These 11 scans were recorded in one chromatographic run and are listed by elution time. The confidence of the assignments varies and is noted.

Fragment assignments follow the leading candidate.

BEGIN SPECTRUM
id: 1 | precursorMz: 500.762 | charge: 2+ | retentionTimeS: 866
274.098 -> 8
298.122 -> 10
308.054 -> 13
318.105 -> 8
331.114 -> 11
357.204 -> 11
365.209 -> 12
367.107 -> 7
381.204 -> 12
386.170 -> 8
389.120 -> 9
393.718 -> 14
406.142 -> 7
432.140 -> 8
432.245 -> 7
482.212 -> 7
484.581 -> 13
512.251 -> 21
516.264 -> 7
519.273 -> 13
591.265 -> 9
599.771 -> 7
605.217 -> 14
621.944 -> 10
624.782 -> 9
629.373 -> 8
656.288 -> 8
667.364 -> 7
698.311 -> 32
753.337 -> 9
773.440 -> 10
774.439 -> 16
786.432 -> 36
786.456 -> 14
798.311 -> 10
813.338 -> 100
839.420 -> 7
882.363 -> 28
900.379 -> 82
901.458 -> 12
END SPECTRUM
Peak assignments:
y4 432.245
y5 519.273
y7^2+ 365.209
y8 786.432
y8^2+ 393.718
y9 901.458
Peptide call: VDGPISGEVK
Certainty: 90%
Modified residues: none
Calculated mass: 999.5237 Da
Intensity explained: 15%
Measured neutral mass: 999.509 Da

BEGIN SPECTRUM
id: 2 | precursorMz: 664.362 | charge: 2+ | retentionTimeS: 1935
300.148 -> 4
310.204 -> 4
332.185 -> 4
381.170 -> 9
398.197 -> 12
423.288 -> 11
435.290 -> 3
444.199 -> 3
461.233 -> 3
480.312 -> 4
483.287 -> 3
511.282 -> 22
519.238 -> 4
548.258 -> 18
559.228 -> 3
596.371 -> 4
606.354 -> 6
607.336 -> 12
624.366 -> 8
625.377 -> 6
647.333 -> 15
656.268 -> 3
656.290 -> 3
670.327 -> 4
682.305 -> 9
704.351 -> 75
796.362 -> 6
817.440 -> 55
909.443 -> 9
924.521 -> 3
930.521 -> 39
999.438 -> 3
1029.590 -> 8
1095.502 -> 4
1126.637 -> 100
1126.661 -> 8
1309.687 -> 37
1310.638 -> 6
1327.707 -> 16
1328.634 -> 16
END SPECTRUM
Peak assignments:
y4 332.185
y5 461.233
y6 548.258
y7 647.333
y8 704.351
y9 817.440
y10 930.521
y11 1029.590
y12 1126.637
y13^2+ 607.336
b4 398.197
b5 511.282
b6 624.366
y5-NH3 444.199
b4-NH3 381.170
b6-H2O 606.354
a5 483.287
a6 596.371
parent 1327.707
internal PVILG 480.312
Peptide call: NSPVILGVSEGAGK
Certainty: 99%
Modified residues: none
Calculated mass: 1326.7143 Da
Intensity explained: 74%
Measured neutral mass: 1326.709 Da

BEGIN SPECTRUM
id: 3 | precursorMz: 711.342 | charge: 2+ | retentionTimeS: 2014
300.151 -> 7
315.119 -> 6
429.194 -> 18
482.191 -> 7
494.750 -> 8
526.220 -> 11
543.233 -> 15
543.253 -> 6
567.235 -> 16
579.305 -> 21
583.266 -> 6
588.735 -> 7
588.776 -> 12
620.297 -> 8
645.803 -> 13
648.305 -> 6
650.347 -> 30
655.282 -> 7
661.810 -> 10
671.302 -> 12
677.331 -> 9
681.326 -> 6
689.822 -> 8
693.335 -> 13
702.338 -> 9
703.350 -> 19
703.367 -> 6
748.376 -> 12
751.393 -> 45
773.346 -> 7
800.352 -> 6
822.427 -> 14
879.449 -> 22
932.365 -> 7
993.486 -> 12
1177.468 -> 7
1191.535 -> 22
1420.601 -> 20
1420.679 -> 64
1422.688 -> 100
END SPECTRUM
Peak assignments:
y5 579.305
y6 650.347
y7 751.393
y8 822.427
y9 879.449
y10 993.486
y13^2+ 661.810
b3 300.151
b4 429.194
b5 543.233
b7 671.302
b13^2+ 645.803
y12-NH3^2+ 588.776
b5-NH3 526.220
parent-H2O^2+ 702.338
Peptide call: VEAENGATAGKFDL
Certainty: 99%
Modified residues: none
Calculated mass: 1420.6834 Da
Intensity explained: 40%
Measured neutral mass: 1420.669 Da

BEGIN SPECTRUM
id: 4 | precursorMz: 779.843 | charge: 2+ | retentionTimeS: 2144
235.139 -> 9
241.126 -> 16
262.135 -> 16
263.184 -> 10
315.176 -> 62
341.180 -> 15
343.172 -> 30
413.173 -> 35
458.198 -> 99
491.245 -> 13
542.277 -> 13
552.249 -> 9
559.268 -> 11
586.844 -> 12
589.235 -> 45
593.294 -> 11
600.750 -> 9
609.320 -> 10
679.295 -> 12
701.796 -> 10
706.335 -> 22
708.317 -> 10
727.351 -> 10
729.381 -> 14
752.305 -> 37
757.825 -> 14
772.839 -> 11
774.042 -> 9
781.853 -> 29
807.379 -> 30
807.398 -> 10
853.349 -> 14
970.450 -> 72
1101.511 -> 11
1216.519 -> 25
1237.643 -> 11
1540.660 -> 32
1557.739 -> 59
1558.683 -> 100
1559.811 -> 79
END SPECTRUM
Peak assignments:
y2 262.135
y5 491.245
y7 706.335
y8 807.379
y9 970.450
y11 1216.519
y12^2+ 701.796
b2 343.172
b3 458.198
b4 589.235
b5 752.305
b6 853.349
a2 315.176
parent 1558.683
Peptide call: [Carbamidomethyl]-VWDMYTNTSAADK
Certainty: 90%
Modified residues: carbamidomethylation on the N-terminus
Calculated mass: 1557.6770 Da
Intensity explained: 55%
Measured neutral mass: 1557.671 Da

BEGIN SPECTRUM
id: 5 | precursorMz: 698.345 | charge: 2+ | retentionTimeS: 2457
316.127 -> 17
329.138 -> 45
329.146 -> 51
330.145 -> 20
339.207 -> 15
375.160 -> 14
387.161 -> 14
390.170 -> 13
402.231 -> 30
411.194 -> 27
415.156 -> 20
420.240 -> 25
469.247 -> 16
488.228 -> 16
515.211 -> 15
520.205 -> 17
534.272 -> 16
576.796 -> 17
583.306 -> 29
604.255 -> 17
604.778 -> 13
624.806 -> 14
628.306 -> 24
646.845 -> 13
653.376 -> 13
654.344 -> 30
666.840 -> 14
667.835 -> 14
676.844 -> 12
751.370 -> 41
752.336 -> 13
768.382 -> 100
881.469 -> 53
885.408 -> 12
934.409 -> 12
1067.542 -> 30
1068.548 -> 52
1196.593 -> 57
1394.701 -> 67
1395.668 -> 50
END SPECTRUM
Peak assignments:
y4 420.240
y5 583.306
y6 654.344
y7 768.382
y8 881.469
y9 1067.542
y9^2+ 534.272
y10 1196.593
b3 329.146
b5 628.306
y4-H2O 402.231
y7-NH3 751.370
internal EW 316.127
Peptide call: [Carbamidomethyl]-AAEWLNAYTTAK
Certainty: 70%
Measured neutral mass: 1394.675 Da

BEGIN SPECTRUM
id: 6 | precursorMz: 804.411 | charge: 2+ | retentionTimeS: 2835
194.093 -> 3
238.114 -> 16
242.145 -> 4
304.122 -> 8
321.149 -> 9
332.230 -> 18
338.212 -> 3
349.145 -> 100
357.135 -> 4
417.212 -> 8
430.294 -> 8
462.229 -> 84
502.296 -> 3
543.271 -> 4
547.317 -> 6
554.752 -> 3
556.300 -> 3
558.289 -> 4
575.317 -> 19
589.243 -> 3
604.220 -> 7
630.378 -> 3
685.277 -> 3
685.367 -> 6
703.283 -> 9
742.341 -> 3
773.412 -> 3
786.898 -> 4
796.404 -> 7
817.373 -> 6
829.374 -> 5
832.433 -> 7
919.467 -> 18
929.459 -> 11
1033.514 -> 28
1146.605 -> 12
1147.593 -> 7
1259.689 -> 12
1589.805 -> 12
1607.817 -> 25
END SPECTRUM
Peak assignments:
y4 430.294
y6 630.378
y8 832.433
y9 919.467
y10 1033.514
y11 1146.605
y12 1259.689
b2 349.145
b3 462.229
b4 575.317
y13-H2O^2+ 685.367
b4-NH3 558.289
a2 321.149
a4 547.317
parent 1607.817
Peptide call: [Carbamidomethyl]-YQLINSDSEAVLAK
Certainty: 70%
Measured neutral mass: 1606.807 Da

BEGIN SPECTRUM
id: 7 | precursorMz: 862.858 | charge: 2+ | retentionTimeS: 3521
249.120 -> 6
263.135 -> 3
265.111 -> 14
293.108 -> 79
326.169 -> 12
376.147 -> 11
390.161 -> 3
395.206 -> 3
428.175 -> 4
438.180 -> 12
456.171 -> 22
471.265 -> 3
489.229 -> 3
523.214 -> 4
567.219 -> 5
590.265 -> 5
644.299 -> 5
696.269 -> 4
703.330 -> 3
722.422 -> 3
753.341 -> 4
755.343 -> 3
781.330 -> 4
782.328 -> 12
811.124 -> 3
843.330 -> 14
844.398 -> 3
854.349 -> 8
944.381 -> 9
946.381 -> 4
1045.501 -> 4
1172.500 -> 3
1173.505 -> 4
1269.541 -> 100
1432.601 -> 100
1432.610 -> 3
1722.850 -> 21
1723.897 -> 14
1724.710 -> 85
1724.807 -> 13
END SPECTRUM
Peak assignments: no assignments
Peptide call: unknown
Measured neutral mass: 1723.701 Da

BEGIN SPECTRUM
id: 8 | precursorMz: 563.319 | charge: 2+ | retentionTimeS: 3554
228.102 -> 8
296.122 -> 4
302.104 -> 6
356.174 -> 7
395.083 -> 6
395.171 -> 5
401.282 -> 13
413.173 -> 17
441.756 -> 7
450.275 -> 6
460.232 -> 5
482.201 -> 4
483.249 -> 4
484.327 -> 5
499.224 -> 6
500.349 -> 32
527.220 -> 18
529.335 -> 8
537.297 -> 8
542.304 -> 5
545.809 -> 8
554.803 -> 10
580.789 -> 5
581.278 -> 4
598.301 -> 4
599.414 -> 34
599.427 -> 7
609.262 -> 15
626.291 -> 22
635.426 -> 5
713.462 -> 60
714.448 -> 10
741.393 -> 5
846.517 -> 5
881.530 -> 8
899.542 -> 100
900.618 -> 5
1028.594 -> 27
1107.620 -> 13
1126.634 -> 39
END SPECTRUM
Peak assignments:
y3 401.282
y4 500.349
y5 599.427
y6 713.462
y7 899.542
y7^2+ 450.275
y8 1028.594
b4 527.220
b5 626.291
y7-NH3^2+ 441.756
b3-H2O 395.171
b5-NH3 609.262
parent-NH3^2+ 554.803
Peptide call: PEWNVVLLR
Certainty: 99%
Modified residues: none
Calculated mass: 1124.6342 Da
Intensity explained: 57%
Measured neutral mass: 1124.623 Da

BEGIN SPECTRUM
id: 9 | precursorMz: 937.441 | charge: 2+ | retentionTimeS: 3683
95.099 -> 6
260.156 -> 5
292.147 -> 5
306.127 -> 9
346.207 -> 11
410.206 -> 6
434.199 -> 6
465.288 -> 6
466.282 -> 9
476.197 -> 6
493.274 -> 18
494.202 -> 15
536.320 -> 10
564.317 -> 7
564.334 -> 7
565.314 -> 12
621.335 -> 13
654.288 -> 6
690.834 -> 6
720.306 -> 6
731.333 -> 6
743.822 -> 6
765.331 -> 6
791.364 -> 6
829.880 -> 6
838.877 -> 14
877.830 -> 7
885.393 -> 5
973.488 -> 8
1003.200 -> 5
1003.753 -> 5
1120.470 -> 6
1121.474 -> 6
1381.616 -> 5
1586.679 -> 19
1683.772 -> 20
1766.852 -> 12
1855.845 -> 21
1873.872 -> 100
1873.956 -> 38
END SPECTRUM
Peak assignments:
y3 306.127
y5 494.202
y14 1381.616
b3 346.207
b4 493.274
b5 564.317
b6 621.335
b10 973.488
b13^2+ 690.834
b16 1683.772
y5-H2O 476.197
b17-H2O 1766.852
a5 536.320
parent 1873.872
Peptide call: VVFFAGGTGHPYFSTDTA
Certainty: 90%
Modified residues: none
Calculated mass: 1872.8683 Da
Intensity explained: 51%
Measured neutral mass: 1872.867 Da

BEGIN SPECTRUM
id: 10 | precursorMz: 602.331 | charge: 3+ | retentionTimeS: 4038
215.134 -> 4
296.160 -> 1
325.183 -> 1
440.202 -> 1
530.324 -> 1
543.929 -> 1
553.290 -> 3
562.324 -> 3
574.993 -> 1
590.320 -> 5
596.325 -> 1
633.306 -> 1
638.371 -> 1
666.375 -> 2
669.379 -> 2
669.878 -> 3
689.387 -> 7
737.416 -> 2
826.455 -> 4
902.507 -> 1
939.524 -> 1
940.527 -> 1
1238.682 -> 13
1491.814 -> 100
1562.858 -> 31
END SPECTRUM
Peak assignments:
y5 590.320
y6 689.387
y7 826.455
y8 939.524
y10^2+ 562.324
y11 1238.682
y12^2+ 669.379
y14 1491.814
y15 1562.858
y14-H2O^2+ 737.416
b3-H2O 296.160
a2 215.134
parent-H2O^3+ 596.325
internal APGV 325.183
internal PGVDAL 553.290
y12^2+ iso1 669.878
y8 iso1 940.527
Peptide call: ELAPGVDALLHVSQISR
Certainty: 99%
Modified residues: none
Calculated mass: 1803.9843 Da
Intensity explained: 95%
Measured neutral mass: 1803.971 Da

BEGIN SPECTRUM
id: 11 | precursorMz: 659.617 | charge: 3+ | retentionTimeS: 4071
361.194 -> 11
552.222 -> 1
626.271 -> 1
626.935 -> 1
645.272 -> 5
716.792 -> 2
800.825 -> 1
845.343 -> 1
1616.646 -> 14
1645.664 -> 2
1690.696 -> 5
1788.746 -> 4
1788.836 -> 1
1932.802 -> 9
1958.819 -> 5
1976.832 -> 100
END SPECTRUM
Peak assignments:
y2 361.194
y12^2+ 716.792
y14^2+ 845.343
y15 1788.746
b15 1616.646
y13-H2O^2+ 800.825
parent 1976.832
Peptide call: TSVAWSFNATPSVDDWR plus a potassium ion in place of a proton (+37.956 Da), site not determined
Certainty: 40%
Measured neutral mass: 1975.829 Da

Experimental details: The digest was prepared with trypsin.